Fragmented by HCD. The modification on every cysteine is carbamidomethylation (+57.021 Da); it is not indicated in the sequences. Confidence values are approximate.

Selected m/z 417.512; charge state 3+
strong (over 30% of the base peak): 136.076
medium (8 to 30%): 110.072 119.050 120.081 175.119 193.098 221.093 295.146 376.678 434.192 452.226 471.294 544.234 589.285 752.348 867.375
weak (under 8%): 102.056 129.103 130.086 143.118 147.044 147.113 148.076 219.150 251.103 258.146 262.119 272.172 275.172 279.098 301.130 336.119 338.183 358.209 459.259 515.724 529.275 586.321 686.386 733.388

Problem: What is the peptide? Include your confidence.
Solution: YGYDYHNYR
Confidence: very high

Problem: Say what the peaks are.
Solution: y1+ 175.119, y2+ 338.183, y3+ 452.226, y4+ 589.285, y4++ 295.146, y5+ 752.348, y5++ 376.678, y6+ 867.375, y6++ 434.192, y7++ 515.724, y8++ 544.234, b2+ 221.093, a2+ 193.098, internal YD-CO 251.103, internal YD 279.098, internal YH 301.130, internal GYD 336.119, H immonium 110.072, Y immonium 136.076

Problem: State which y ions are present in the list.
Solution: y1, y2, y3, y4, y5, y6, y7 and y8.

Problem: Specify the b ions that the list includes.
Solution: b2.